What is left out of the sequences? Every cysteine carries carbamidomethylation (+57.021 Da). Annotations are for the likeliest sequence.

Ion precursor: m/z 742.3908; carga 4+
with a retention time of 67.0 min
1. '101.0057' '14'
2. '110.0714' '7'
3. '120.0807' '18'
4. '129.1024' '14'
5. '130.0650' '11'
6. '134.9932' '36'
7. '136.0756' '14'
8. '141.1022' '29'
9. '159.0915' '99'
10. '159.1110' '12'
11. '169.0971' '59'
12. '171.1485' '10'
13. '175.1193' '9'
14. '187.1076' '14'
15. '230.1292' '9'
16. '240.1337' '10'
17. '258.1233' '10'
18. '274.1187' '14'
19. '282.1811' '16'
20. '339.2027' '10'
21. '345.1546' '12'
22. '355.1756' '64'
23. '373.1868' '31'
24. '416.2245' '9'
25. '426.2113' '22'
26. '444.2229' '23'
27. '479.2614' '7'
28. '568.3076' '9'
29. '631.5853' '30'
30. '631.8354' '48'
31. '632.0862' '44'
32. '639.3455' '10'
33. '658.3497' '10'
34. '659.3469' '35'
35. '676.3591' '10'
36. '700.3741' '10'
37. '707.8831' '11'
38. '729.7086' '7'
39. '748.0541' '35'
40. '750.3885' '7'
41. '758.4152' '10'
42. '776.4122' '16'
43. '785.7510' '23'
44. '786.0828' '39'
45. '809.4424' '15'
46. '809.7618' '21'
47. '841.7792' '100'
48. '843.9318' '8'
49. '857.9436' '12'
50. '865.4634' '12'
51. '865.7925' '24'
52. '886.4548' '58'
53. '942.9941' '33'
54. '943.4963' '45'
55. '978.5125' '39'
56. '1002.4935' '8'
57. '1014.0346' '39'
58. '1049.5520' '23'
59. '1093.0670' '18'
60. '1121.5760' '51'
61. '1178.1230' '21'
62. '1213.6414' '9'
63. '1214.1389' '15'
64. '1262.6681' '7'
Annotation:
110.0714: imm. H
120.0807: imm. F
136.0756: imm. Y
159.0915: imm. W
159.1110: a2
169.0971: b2-H2O
175.1193: y1
187.1076: b2
230.1292: int WA-CO
240.1337: int APA
258.1233: int WA
274.1187: int SW
282.1811: int PAL
339.2027: int PALG
345.1546: int SWA
355.1756: b3-H2O
373.1868: b3
426.2113: b4-H2O
444.2229: b4
658.3497: y12^2
676.3591: y19^3
707.8831: y13^2
748.0541: y22^3
776.4122: y14^2
785.7510: y23^3
786.0828: y23^3 isotope
841.7792: y25^3
857.9436: y15^2
865.4634: y26^3
865.7925: y26^3 isotope
886.4548: y16^2
942.9941: y17^2
943.4963: y17^2 isotope
978.5125: y18^2
1014.0346: y19^2
1049.5520: y20^2
1093.0670: y21^2
1121.5760: y22^2
1178.1230: y23^2
1213.6414: y24^2
1214.1389: y24^2 isotope
Ranking:
* VSWAPALGSAAALGYHVQFGPLRGGEAQR: firm, 99%
PTMs: none
Elemental formula: C134H204N40O37
Calculated mass: 2965.5311 Da
Mass error: +1.0 ppm
Bond coverage: 17 of 28
Taxon: Homo sapiens
Measured neutral mass: 2965.534 Da
Stretches of unproven order: V1-S2, Q18-Q28

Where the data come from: The sample was obtained from Homo sapiens. Conditions of this sample: run type: fraction series; material: ureter tissue; clinical group: healthy; extract: whole tissue protein extract, OFFGel isoelectric focusing prefractionation, tryptic digest; method: Q Exactive, 120 min reversed-phase gradient, DDA; fraction: OFFGel fraction 7. For digestion, trypsin was used. Fragmentation method: HCD.